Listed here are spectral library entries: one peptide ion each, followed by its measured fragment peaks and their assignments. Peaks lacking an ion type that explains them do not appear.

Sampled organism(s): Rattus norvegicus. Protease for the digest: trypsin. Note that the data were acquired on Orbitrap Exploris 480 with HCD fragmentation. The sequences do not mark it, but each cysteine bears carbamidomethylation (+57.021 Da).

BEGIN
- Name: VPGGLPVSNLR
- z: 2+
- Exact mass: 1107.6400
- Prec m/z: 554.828
m/z;Relative intensity;ion
175.118;5;y1+
212.103;15;internal-PGG
325.187;17;internal-PGGL
489.278;5;y4+
505.295;23;y10++
685.397;100;y6+
855.502;10;y8+
912.523;39;y9+
1009.579;8;y10+
END
Match confidence: 0.99